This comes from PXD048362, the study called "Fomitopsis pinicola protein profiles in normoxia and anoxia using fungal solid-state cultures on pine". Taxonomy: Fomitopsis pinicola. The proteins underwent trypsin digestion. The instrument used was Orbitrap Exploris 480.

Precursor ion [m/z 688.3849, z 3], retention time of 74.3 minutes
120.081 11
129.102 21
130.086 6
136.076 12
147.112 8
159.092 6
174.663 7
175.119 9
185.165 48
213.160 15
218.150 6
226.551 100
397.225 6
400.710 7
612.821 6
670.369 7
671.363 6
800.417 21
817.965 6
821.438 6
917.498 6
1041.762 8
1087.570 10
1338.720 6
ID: VIESLIALHSSIPDELQAK
How sure: good
Formula: C92H155N23O30 | Bond coverage: 7 of 18 | Order taken from the database: V1-I2, E3-S4, L5-L8, S10-I12, P13-Q17
Labelled peaks:
120.081 11 unassigned
129.102 21 y1-H2O
130.086 6 y1-NH3
136.076 12 unassigned
147.112 8 y1
159.092 6 unassigned
174.663 7 unassigned
175.119 9 unassigned
185.165 48 a2
213.160 15 b2
218.150 6 y2
226.551 100 unassigned
397.225 6 unassigned
400.710 7 y7(2+)
612.821 6 y11(2+)
670.369 7 unassigned
671.363 6 unassigned
800.417 21 y7
817.965 6 y15(2+)
821.438 6 unassigned
917.498 6 y17-NH3(2+)
1041.762 8 unassigned
1087.570 10 y10
1338.720 6 unassigned